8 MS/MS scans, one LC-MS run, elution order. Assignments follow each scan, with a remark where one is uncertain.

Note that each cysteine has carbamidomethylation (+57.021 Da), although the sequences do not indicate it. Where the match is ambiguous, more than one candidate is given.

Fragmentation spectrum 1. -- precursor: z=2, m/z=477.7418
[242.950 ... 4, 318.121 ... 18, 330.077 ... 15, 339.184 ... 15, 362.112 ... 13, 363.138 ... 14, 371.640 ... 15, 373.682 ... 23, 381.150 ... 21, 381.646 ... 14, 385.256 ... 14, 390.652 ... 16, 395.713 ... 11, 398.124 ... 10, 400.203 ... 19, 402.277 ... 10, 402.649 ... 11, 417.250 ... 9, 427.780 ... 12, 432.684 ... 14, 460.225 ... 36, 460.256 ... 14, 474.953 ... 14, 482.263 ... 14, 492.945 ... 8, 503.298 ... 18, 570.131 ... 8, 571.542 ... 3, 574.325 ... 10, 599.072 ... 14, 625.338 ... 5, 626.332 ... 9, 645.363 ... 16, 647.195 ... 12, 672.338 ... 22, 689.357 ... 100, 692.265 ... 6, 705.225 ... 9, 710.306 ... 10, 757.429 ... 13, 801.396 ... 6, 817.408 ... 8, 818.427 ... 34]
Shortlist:
  HQN[Deamidated]GDKVR	very high
Modifications: deamidation on N3
Bond coverage: 4 of 7
Organism: Caulobacter vibrioides
Neutral mass: 953.469 Da
Order taken from the database: G4-D5, K6-R8
Annotated peaks: 402.28 [y3], 574.33 [y5], 689.36 [y6], 817.41 [y7], 381.15 [b3], 385.26 [y3-NH3], 672.34 [y6-NH3], 400.20 [y7-H2O²⁺], 363.14 [b3-H2O]

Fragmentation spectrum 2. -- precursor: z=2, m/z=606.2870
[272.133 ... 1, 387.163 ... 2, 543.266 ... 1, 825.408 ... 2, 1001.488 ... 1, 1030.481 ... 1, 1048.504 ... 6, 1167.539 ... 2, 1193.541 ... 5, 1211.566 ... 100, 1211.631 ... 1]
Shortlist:
  RDDRPSTTTY	high
Modifications: none
Bond coverage: 4 of 9
Organism: Caulobacter vibrioides
Neutral mass: 1210.559 Da
Order taken from the database: R1-D2, P5-T9
Annotated peaks: 825.41 [y7], 272.13 [b2], 387.16 [b3], 543.27 [b4], 1030.48 [b9], 1211.57 [p]

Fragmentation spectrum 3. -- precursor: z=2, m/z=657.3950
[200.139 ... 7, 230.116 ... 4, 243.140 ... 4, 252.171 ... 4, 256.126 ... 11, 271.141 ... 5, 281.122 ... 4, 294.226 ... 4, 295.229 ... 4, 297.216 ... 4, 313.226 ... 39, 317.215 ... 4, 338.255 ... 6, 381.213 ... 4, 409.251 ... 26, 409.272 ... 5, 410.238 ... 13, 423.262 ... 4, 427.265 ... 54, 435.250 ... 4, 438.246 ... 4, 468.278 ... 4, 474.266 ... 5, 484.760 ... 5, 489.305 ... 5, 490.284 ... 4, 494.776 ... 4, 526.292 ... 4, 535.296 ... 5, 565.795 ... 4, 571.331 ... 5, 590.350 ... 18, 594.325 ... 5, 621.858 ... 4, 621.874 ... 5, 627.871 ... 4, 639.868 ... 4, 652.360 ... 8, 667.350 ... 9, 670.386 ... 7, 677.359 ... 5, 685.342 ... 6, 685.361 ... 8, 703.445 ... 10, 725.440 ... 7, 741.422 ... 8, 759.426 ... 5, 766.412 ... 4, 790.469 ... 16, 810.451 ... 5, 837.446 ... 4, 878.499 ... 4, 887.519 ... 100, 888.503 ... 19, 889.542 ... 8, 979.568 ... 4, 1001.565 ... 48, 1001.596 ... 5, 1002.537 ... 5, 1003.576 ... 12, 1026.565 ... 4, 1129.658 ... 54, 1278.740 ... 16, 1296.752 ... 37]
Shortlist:
  ALKNPSLTATVAK	very high
Modifications: none
Bond coverage: 9 of 12
Organism: Caulobacter vibrioides
Neutral mass: 1312.775 Da
Order taken from the database: A9-T10, V11-K13
Annotated peaks: 317.22 [y3], 489.31 [y5], 590.35 [y6], 703.45 [y7], 790.47 [y8], 887.52 [y9], 1001.57 [y10], 1129.66 [y11], 621.87 [y12²⁺], 313.23 [b3], 427.27 [b4], 200.14 [y2-H2O], 409.25 [b4-H2O], 410.24 [b4-NH3], 594.33 [b6-NH3], 878.50 [b9-H2O], 979.57 [b10-H2O], 490.28 [b10-H2O²⁺]

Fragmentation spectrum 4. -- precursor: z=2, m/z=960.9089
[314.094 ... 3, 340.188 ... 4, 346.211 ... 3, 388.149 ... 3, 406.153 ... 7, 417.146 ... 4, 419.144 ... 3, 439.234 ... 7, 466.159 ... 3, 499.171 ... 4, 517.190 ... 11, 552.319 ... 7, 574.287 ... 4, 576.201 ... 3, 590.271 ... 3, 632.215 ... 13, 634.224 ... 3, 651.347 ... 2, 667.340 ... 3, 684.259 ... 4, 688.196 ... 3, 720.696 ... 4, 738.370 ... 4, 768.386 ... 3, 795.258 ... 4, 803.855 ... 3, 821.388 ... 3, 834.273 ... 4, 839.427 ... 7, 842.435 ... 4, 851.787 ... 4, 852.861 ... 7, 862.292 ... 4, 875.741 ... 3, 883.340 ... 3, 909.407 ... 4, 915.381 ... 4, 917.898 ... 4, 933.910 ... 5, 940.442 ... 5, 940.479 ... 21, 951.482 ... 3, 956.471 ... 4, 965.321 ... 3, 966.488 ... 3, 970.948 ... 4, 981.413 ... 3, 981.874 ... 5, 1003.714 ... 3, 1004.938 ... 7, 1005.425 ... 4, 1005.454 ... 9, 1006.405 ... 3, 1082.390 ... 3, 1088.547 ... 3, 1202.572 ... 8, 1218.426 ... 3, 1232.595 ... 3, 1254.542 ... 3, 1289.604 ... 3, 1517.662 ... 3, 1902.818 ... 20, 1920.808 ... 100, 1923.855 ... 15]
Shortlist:
  TDNGQ[Deamidated]DSDFTTADITYR	low
  TDN[Deamidated]GQDSDFTTADITYR	low
Positional isomers that this scan does not fully resolve.
Organism: Caulobacter vibrioides
Neutral mass: 1919.803 Da
Annotated peaks, taking the likeliest candidate: 439.23 [y3], 552.32 [y4], 667.34 [y5], 738.37 [y6], 839.43 [y7], 940.48 [y8], 1202.57 [y10], 1289.60 [y11], 852.86 [y15²⁺], 388.15 [b4], 517.19 [b5], 632.22 [b6], 834.27 [b8], 1082.39 [b10], 314.09 [b3-NH3], 499.17 [b5-H2O], 1920.81 [p]

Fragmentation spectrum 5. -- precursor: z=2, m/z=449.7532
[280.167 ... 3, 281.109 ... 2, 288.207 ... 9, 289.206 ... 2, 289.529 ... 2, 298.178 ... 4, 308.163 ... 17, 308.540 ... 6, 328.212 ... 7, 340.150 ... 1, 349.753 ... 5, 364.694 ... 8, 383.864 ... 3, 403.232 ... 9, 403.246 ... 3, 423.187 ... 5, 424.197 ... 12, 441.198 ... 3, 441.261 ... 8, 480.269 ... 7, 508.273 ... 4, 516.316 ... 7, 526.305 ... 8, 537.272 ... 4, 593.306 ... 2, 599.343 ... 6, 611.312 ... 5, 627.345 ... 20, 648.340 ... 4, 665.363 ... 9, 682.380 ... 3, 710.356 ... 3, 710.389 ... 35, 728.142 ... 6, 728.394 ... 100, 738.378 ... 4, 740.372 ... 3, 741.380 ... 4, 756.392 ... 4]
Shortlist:
  GLET[Dehydrated]LDLR	high
Modifications: dehydration on T4
Bond coverage: 5 of 7
Organism: Caulobacter vibrioides
Neutral mass: 897.492 Da
Order taken from the database: G1-L2, L7-R8
Annotated peaks: 288.21 [y2], 403.23 [y3], 516.32 [y4], 599.34 [y5], 728.39 [y6], 364.69 [y6²⁺], 611.31 [b6], 710.39 [y6-H2O], 441.20 [int(ET[Dehydrated]LD)]

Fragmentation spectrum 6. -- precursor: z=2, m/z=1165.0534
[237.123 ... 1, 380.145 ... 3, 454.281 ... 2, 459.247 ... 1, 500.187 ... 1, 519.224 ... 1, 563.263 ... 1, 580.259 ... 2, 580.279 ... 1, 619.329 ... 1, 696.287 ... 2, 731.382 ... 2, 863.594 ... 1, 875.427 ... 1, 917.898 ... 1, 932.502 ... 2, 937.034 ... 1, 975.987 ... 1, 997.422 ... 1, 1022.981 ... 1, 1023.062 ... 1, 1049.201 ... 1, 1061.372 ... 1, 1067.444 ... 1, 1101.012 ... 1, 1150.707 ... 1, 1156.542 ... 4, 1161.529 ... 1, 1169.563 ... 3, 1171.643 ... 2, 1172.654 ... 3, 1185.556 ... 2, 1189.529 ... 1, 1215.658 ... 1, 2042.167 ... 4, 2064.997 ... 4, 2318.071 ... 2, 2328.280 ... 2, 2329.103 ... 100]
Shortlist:
  TYDVTN[Deamidated]SVDAPYASINYHIGK	moderate
Neutral mass: 2328.092 Da
Annotated peaks: 454.28 [y4], 731.38 [y6], 875.43 [y16²⁺], 2065.00 [y19], 380.15 [b3], 580.26 [b5], 1067.44 [b10], 237.12 [a2], 1156.54 [p-NH3²⁺], 2329.10 [p]

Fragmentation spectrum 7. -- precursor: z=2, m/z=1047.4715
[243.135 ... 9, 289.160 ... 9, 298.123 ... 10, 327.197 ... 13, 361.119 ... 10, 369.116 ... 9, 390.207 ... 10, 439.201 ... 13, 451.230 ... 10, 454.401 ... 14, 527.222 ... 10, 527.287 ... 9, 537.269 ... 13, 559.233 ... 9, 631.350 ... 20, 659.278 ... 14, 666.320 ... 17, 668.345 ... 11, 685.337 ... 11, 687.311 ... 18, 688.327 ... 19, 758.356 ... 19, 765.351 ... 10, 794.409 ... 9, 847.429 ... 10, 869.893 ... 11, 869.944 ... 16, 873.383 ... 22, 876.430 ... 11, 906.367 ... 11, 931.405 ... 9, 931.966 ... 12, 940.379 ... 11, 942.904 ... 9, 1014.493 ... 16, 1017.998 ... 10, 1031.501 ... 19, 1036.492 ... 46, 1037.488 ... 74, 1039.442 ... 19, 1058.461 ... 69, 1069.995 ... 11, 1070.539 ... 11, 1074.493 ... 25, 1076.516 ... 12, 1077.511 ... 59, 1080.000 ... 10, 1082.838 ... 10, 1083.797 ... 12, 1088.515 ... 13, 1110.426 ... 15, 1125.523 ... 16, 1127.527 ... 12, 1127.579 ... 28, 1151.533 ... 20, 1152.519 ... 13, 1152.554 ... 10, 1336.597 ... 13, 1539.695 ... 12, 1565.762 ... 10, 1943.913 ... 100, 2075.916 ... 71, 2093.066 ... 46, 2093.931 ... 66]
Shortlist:
  NVIQ[Deamidated]ACADGGAPCIEFTNR	moderate
  N[Deamidated]VIQACADGGAPCIEFTNR	very low
Positional isomers that this scan does not fully resolve.
Organism: Caulobacter vibrioides
Neutral mass: 2092.928 Da
Annotated peaks, taking the likeliest candidate: 289.16 [y2], 390.21 [y3], 537.27 [y4], 666.32 [y5], 1036.49 [y8], 1336.60 [y12], 327.20 [b3], 527.29 [b5], 687.31 [b6], 758.36 [b7], 873.38 [b8], 1058.46 [b11], 2093.93 [p], 361.12 [int(Q[Deamidated]AC)]

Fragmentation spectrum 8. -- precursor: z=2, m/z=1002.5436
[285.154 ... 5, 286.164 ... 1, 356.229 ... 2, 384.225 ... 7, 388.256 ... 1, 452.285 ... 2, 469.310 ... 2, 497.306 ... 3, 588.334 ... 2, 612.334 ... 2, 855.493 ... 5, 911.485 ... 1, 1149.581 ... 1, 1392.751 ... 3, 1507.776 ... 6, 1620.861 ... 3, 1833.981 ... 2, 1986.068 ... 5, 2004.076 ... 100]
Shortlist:
  GLNVLN[Deamidated]GELTHPAVAEALGK	high
Modifications: deamidation on N6
Bond coverage: 9 of 19
Organism: Caulobacter vibrioides
Neutral mass: 2003.073 Da
Order taken from the database: G1-L2, G7-L9, T10-H11, P12-V14, A15-E16, A17-K20
Annotated peaks: 388.26 [y4], 588.33 [y6], 855.49 [y9], 1392.75 [y14], 1507.78 [y15], 1620.86 [y16], 1833.98 [y18], 285.15 [b3], 384.23 [b4], 497.31 [b5], 612.33 [b6], 911.49 [b9], 1149.58 [b11], 356.23 [a4], 2004.08 [p]

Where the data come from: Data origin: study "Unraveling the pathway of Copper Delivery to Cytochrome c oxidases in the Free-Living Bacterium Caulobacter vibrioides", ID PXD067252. The biological source of the sample is Caulobacter vibrioides NA1000. Sample details: strain: NA1000; material: whole cells. The proteins had been digested by trypsin. What were the spectra measured on? timsTOF Pro.